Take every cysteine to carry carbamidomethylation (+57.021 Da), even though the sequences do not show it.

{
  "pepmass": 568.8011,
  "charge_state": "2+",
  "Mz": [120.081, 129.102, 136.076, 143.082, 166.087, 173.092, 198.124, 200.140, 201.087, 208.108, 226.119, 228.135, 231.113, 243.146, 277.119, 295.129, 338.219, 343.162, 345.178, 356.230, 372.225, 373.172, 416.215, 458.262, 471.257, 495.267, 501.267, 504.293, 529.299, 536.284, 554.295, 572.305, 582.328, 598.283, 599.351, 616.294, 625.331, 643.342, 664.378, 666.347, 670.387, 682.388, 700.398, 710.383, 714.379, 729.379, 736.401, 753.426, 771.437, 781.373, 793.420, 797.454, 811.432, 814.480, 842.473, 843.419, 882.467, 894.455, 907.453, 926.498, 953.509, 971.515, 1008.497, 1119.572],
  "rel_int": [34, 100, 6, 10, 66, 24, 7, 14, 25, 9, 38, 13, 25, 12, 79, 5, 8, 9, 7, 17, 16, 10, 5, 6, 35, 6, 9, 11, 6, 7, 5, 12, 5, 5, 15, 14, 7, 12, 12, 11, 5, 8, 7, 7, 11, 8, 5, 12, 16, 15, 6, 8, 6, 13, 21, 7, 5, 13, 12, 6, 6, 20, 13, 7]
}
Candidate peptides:
1) KNIDKTAAEF | almost certain, 99%
Modifications: none
Calculated monoisotopic mass: 1135.5873 Da
Precursor mass error: +0.3 ppm
Intensity explained: 64%
Bonds covered: 9 of 9
Organism: Caenorhabditis elegans
Residues whose order the peaks leave open: none
Annotated peaks:
277.119 y(2)-18
166.087 y(1)
226.119 b(2)-17
471.257 b(4)
120.081 imm. F
201.087 int. AE
173.092 int. TA
842.473 b(8)
971.515 b(9)
356.230 b(3)
771.437 b(7)
372.225 int. KTAA
781.373 y(7)
599.351 b(5)
200.140 int. NI-28
894.455 y(8)
1008.497 y(9)
814.480 a(8)
228.135 int. NI
753.426 b(7)-18
243.146 b(2)
666.347 y(6)
373.172 int. TAAE
143.082 int. AA
343.162 int. NID
338.219 b(3)-18
682.388 b(6)-18
700.398 b(6)
345.178 int. DKT
953.509 b(9)-18
458.262 int. IDKT
295.129 y(2)
416.215 int. DKTA
582.328 b(5)-17

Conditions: Sampled organism(s): Caenorhabditis elegans. The protein sample was treated with chymotrypsin for digestion.